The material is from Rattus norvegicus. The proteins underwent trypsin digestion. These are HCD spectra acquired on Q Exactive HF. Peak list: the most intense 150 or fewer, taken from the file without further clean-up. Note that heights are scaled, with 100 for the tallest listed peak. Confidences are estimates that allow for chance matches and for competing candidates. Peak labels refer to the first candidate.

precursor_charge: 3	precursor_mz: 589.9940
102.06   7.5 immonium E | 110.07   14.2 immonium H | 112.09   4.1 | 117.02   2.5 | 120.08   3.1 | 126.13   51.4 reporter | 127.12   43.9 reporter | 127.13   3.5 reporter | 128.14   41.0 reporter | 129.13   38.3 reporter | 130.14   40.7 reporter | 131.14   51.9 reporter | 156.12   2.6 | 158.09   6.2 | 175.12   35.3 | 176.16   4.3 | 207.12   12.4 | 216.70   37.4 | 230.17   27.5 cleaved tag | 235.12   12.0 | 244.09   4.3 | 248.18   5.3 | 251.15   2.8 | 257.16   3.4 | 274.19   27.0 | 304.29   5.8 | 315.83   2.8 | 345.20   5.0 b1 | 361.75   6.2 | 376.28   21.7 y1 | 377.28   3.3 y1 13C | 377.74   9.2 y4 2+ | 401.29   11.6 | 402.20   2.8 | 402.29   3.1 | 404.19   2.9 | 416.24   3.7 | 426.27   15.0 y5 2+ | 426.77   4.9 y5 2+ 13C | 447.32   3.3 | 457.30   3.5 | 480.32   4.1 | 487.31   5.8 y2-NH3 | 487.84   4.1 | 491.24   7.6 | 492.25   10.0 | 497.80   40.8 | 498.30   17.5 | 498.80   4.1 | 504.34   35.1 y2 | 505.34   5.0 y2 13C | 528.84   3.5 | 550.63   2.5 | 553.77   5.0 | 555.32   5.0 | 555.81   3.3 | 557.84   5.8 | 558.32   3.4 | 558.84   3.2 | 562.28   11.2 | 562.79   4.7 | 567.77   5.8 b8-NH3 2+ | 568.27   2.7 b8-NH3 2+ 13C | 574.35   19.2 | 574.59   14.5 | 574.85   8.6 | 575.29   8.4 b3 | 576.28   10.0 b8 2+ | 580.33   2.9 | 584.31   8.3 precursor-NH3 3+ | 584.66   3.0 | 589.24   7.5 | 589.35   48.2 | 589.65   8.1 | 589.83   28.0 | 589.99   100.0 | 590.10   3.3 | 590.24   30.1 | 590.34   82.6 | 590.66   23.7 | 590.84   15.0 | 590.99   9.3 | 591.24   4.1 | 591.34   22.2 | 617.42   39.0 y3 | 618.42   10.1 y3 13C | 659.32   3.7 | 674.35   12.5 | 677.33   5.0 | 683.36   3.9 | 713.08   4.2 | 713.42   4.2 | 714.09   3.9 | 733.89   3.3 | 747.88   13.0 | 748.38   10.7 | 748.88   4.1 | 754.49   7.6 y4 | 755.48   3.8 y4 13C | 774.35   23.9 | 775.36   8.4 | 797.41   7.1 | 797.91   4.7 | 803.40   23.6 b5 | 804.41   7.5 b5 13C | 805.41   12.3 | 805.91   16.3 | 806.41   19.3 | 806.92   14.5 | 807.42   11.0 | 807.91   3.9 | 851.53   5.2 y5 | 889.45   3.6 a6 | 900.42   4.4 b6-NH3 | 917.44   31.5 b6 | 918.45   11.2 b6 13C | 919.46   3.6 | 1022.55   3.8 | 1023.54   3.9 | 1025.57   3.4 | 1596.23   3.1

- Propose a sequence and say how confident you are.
  (+229.16)-DETVENPHLQK(+229.16) - 0.99